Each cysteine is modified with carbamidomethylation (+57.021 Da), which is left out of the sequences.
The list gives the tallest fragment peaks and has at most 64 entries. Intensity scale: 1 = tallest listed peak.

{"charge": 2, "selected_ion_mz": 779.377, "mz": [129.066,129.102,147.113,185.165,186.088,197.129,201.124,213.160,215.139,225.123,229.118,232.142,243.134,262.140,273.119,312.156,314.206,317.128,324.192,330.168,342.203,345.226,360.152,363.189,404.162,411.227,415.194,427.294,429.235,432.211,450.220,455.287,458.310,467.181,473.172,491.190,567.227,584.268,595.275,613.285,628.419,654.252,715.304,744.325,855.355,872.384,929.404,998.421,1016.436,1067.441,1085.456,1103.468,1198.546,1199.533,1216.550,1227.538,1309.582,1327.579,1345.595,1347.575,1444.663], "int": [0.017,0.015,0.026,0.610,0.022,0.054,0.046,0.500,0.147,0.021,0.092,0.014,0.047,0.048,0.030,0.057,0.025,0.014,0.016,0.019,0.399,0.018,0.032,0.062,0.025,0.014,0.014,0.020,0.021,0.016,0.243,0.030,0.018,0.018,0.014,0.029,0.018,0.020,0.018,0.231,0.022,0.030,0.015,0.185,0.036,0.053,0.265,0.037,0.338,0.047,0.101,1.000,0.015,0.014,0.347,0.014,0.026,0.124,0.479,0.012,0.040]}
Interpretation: LVEISSGQMYSTDK
Probability: 99%
Mods: none
Explained intensity: 94%
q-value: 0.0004
Protein match: Uncharacterized protein LOC113493393 (LOC113493393, A0A7E5VFT7)
Location: 132-145
Taxon: Trichoplusia ni
Observed mass: 1556.739 Da
Explained peaks: [(129.102, "y1-H2O"), (147.113, "y1"), (185.165, "a2"), (186.088, "int. GQ"), (201.124, "int. IS"), (213.160, "b2"), (215.139, "int. EI-CO"), (225.123, "int. EI-H2O"), (229.118, "int. VE"), (243.134, "int. EI"), (262.140, "y2"), (273.119, "int. SGQ"), (312.156, "int. EIS-H2O"), (314.206, "a3"), (317.128, "int. GQM"), (324.192, "b3-H2O"), (330.168, "int. EIS"), (342.203, "b3"), (360.152, "int. SSGQ"), (363.189, "y3"), (404.162, "int. SGQM"), (427.294, "a4"), (429.235, "int. VEIS"), (432.211, "y4-H2O"), (450.220, "y4"), (455.287, "b4"), (467.181, "int. YSTD"), (595.275, "y5-H2O"), (613.285, "y5"), (744.325, "y6"), (855.355, "y7-NH3"), (872.384, "y7"), (929.404, "y8"), (998.421, "y9-H2O"), (1016.436, "y9"), (1085.456, "y10-H2O"), (1103.468, "y10"), (1198.546, "y11-H2O"), (1199.533, "y11-NH3"), (1216.550, "y11"), (1327.579, "y12-H2O"), (1345.595, "y12"), (1444.663, "y13")]

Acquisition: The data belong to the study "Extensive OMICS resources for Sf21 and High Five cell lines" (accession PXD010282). Species in the dataset: Spodoptera frugiperda and Trichoplusia ni. Conditions of this sample: strain: High Five; material: cells; extract: tryptic peptides, high pH reversed-phase prefractionated; method: MaxQuant Andromeda peak list, HCD FTMS. Enzyme: trypsin. The peak lists were processed by MaxQuant, which moves fragments of known charge to their 1+ m/z.